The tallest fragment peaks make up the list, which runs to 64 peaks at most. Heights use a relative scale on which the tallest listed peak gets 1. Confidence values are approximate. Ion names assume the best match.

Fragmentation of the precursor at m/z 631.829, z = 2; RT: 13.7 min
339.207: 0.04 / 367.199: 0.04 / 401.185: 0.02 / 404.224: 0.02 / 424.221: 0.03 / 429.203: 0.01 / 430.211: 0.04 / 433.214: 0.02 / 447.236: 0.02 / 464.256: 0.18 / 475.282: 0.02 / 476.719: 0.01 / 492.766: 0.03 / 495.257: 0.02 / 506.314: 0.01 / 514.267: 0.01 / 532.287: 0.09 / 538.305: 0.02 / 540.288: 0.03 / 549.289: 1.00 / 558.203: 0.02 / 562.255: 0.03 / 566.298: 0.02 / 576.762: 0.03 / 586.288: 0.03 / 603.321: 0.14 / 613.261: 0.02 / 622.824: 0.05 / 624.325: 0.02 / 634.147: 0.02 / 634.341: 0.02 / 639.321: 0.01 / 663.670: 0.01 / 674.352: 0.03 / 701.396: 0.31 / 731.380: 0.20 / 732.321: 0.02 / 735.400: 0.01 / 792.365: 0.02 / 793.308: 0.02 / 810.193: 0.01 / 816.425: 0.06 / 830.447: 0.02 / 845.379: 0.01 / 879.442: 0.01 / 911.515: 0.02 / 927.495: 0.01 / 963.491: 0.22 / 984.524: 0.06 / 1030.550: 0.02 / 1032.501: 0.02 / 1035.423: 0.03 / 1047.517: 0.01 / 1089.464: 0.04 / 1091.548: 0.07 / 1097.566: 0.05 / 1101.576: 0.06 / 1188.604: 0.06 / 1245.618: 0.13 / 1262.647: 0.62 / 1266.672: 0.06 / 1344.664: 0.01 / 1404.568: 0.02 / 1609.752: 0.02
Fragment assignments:
mz,ion
404.22,y3 +TQR
701.40,y6 +PSL
816.43,y7 +D
963.49,y8 +F
447.24,b3 +NK(+57.02)F
562.26,b4 +D
430.21,b7++ +PSL
566.30,y9-NH3++
622.82,p-H2O++
1262.65,p
Sequence: NK(+57.02)FDPSLTQR
Conf.: outside chance
Alternatives: (+57.02)-NKFDPSLTQR [outside chance]
These differ only in where the modification sits.
Observed mass: 1261.643 Da

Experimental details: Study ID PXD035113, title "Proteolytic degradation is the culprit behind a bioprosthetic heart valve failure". The sample originates from Homo sapiens. Proteins were cut into peptides with trypsin. Instrument = maXis.